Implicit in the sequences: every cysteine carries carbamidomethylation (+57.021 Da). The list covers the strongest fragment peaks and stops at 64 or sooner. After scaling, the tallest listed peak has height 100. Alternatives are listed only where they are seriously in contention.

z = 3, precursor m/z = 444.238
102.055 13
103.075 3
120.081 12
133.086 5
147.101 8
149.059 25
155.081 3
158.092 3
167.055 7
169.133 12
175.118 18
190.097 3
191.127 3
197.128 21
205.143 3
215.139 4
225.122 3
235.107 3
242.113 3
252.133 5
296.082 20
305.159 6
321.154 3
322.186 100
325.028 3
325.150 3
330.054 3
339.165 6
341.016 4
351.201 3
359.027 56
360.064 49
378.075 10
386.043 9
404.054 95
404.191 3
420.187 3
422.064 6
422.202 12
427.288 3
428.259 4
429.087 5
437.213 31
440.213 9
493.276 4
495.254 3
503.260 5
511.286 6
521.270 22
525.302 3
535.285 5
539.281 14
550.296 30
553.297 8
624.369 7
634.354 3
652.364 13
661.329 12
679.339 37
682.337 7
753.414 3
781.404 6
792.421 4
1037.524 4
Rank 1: VPPGSTLELDFR - 0.99
Elemental formula: C60H95N15O19 | Share of listed intensity explained: 53% | Protein match: Deleted in malignant brain tumors 1 protein (Dmbt1, A0A2B4SY77) | Location: 140-151 | Measured neutral mass: 1329.692 Da | Residues the ladder does not order: V1-P2, S5-T6
Peak annotations:
102.055 13 immonium E
103.075 3 ?
120.081 12 immonium F
133.086 5 ?
147.101 8 ?
149.059 25 ?
155.081 3 int(PG)
158.092 3 y1-NH3
167.055 7 ?
169.133 12 a2
175.118 18 y1
190.097 3 ?
191.127 3 ?
197.128 21 b2
205.143 3 ?
215.139 4 int(TL)
225.122 3 ?
235.107 3 ?
242.113 3 int(PGS)
252.133 5 int(PPG)
296.082 20 ?
305.159 6 y2-NH3
321.154 3 ?
322.186 100 y2
325.028 3 ?
325.150 3 ?
330.054 3 ?
339.165 6 int(PPGS)
341.016 4 ?
351.201 3 b4
359.027 56 ?
360.064 49 ?
378.075 10 ?
386.043 9 ?
404.054 95 ?
404.191 3 ?
420.187 3 y3-NH3
422.064 6 ?
422.202 12 ?
427.288 3 ?
428.259 4 ?
429.087 5 ?
437.213 31 y3
440.213 9 int(PPGST)
493.276 4 ?
495.254 3 ?
503.260 5 ?
511.286 6 a6
521.270 22 b6-H2O
525.302 3 ?
535.285 5 ?
539.281 14 b6
550.296 30 y4
553.297 8 int(PPGSTL)
624.369 7 a7
634.354 3 b7-H2O
652.364 13 b7
661.329 12 y5-H2O
679.339 37 y5
682.337 7 ?
753.414 3 a8
781.404 6 b8
792.421 4 y6
1037.524 4 y9

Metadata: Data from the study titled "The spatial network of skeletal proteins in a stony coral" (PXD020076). The material is from Stylophora pistillata. The sample: material: skeleton (cleaned skeletal powder); treatment: BS3 cross-linking; extract: EDTA-insoluble skeletal organic matrix. Enzymatic digestion was performed using trypsin. The mass spectrometer used for acquisition was Q Exactive HF.